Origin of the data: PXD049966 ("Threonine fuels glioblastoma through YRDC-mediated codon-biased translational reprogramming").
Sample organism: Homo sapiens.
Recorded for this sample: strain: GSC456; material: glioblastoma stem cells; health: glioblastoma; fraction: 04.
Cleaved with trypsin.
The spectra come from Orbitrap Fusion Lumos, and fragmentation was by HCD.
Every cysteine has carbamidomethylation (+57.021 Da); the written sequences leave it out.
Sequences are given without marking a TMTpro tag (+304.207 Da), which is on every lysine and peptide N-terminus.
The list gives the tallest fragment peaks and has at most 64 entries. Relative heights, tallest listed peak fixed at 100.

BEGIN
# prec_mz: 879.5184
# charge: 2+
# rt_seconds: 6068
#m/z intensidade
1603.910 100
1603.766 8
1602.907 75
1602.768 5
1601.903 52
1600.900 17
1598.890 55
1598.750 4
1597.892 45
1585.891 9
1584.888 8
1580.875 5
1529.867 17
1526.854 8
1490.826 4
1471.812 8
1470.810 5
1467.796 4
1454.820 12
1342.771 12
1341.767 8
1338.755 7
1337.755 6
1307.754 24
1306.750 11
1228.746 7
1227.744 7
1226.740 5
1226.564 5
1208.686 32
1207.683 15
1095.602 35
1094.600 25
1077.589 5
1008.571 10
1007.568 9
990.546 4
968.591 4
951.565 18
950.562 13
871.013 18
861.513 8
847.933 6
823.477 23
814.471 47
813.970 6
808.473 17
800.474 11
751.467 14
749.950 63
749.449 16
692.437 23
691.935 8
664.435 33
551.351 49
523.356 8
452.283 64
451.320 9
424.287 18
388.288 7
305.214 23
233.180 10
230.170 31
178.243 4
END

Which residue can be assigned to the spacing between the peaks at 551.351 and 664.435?
Gap of 113.084 observed, consistent with residue mass 113.084 for leucine or isoleucine (L/I).

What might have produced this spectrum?
#1 FVLSQAKDEL (99%)

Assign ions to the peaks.
  452.283 b1
  551.351 b2
  664.435 b3
  1094.600 y7
  305.214 cleaved tag
  424.287 a1
  808.473 y4
  749.449 b8^2
  1207.683 y8
  751.467 b4
  950.562 b6
  1306.750 y9
  1008.571 y6+i
  1007.568 y6
  861.513 b5-H2O
  691.935 b7^2
  523.356 a2
  813.970 b9^2
  990.546 y6-NH3

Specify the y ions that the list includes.
y4, y6, y7, y8 and y9.

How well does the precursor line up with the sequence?
The mass error is +0.1 ppm, as the calculated m/z is 879.5183.

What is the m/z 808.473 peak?
Ion y4 is the peak at m/z 808.473: the last 4 residues (KDEL), charge 1+.

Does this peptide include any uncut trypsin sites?
1, after K7.